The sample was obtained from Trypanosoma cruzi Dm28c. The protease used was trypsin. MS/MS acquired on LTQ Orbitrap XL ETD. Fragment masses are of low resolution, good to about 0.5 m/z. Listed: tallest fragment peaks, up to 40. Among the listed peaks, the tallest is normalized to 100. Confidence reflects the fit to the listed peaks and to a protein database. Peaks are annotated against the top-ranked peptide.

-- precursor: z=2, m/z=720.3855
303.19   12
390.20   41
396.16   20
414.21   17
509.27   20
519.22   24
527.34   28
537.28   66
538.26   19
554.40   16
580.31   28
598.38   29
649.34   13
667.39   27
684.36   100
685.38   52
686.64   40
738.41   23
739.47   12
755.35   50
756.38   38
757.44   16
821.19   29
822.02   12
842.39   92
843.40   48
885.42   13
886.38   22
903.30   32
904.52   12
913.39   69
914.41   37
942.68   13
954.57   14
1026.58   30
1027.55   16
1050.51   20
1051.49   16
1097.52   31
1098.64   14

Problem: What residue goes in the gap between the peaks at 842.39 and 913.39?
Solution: The spacing comes out at 71.00. That corresponds to alanine (A), residue mass 71.04.

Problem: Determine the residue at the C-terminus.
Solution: Arginine, symbol R.

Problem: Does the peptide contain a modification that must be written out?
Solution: Nope.

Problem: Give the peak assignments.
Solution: 303.19 [y2 +QR]; 390.20 [y3 +S]; 537.28 [y4 +F]; 684.36 [y5 +F]; 755.35 [y6 +A]; 842.39 [y7 +S]; 913.39 [y8 +A]; 1026.58 [y9 +I]; 1097.52 [y10 +A]; 414.21 [b5]; 527.34 [b6 +I]; 598.38 [b7 +A]; 1050.51 [b11]; 519.22 [y4-18]; 396.16 [b5-18]; 509.27 [b6-18]; 580.31 [b7-18]; 667.39 [b8-18]; 738.41 [b9-18]; 885.42 [b10-18]; 538.26 [y4 13C]; 739.47 [b9-18 13C]; 843.40 [y7 13C]; 914.41 [y8 13C]; 1027.55 [y9 13C]; 1051.49 [b11 13C]; 1098.64 [y10 13C]

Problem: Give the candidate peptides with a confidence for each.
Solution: TAAVAIASAFFSQR, confident

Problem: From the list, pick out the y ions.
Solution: y2, y3, y4, y5, y6, y7, y8, y9 and y10.

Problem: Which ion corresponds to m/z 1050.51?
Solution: It is b11 at m/z 1050.51: the first 11 residues (TAAVAIASAFF), charge 1+.

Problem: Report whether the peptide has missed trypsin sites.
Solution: None were missed.

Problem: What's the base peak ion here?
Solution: For m/z 684.36, the assignment is y5: the last 5 residues (FFSQR), charge 1+.